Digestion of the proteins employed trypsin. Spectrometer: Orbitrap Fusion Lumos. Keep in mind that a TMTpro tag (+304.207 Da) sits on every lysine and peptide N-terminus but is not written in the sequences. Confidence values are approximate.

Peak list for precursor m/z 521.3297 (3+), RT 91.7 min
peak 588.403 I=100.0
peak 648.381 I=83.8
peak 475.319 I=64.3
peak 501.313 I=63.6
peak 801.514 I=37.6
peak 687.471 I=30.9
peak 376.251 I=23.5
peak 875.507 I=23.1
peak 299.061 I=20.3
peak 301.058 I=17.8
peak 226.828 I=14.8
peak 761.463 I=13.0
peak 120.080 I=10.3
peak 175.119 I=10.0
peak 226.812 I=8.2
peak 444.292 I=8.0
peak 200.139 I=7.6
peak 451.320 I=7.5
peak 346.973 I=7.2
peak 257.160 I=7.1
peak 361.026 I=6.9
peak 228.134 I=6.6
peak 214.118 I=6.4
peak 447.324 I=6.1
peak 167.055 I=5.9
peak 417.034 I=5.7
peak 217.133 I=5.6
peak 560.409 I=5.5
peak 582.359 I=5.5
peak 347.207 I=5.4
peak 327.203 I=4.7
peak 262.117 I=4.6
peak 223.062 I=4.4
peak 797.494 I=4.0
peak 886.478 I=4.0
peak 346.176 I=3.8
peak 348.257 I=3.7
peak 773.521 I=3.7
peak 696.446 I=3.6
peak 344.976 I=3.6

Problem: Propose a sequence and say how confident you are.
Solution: AVLVNIFGGIVR
Assignment confidence: firm
Other possibilities: -

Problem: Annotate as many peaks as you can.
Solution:
120.080	imm. F
175.119	y1
200.139	int(NI-CO)
214.118	int(VN)
228.134	int(NI)
257.160	y2-NH3
262.117	int(FGG)
327.203	int(LVN)
348.257	a1
376.251	b1
444.292	y4
447.324	a2
475.319	b2
501.313	y5
560.409	a3
588.403	b3
648.381	y6
687.471	b4
761.463	y7
773.521	a5
801.514	b5
875.507	y8